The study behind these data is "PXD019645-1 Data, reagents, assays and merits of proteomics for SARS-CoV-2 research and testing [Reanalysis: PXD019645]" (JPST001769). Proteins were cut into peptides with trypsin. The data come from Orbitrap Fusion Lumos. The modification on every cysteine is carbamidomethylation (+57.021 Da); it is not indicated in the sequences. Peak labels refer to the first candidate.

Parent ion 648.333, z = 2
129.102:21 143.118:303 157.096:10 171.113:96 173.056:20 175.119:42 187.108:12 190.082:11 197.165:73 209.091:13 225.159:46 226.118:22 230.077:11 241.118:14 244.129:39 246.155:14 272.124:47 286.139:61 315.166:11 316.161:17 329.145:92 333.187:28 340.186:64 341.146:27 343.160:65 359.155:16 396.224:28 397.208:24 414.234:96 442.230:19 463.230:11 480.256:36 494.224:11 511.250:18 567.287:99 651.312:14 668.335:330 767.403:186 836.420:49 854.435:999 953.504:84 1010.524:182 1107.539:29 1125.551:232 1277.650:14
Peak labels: {"y1 +R": 175.119, "y2 +A": 246.155, "y3 +S": 333.187, "y4 +F": 480.256, "y5 +S": 567.287, "y6 +T": 668.335, "y7 +V": 767.403, "y8 +S": 854.435, "y9 +V": 953.504, "y10 +G": 1010.524, "y11 +D": 1125.551, "b2 +GI": 171.113, "b3 +D": 286.139, "b4 +G": 343.160, "b5 +V": 442.230, "y3-NH3": 316.161, "y4-NH3": 463.230, "y6-NH3": 651.312, "y8-H2O": 836.420, "y11-H2O": 1107.539, "b6-H2O": 511.250, "a2": 143.118, "a4": 315.166, "a5": 414.234, "GV-CO internal": 129.102, "GV internal": 157.096, "DG internal": 173.056, "VS internal": 187.108, "GVS-H2O internal": 226.118, "GVS internal": 244.129, "DGV internal": 272.124, "DGVS internal": 359.155}
Candidate sequences:
* GIDGVSVTSFSAR - very strong, 99%
Formula: C55H90N16O20
Theoretical neutral mass: 1294.6517 Da
Bond coverage: 11 of 12
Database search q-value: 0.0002